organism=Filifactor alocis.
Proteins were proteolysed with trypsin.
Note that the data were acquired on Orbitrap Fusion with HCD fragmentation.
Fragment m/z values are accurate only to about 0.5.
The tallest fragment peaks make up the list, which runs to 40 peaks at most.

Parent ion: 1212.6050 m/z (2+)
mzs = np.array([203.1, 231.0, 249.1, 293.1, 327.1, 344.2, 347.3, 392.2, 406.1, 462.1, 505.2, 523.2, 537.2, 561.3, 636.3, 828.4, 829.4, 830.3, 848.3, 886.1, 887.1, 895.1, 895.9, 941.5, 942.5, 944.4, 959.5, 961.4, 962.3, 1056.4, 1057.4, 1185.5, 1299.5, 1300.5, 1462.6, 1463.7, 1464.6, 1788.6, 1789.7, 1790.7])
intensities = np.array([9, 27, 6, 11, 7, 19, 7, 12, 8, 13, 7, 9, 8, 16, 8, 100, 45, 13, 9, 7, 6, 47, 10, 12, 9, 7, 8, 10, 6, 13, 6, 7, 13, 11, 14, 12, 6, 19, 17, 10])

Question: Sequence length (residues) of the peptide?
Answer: Residue count: 21.

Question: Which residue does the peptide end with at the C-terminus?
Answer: Lysine (K)

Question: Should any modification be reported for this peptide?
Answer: No, none to report.

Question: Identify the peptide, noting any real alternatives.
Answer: VMIYEPTQYNEDIPGIVDSLK (0.99)

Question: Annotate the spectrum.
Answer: 347.3 y3+, 462.1 y4+, 561.3 y5+, 828.4 y8+, 941.5 y9+, 1056.4 y10+, 1185.5 y11+, 1299.5 y12+, 1462.6 y13+, 1788.6 y16+, 895.1 y16++, 959.5 y17++, 231.0 b2+, 344.2 b3+, 636.3 b5+, 886.1 y16-H2O++, 327.1 b3-NH3+, 944.4 b8-H2O+, 203.1 a2+, 829.4 y8+ iso1, 942.5 y9+ iso1, 1057.4 y10+ iso1, 1300.5 y12+ iso1, 1463.7 y13+ iso1, 1789.7 y16+ iso1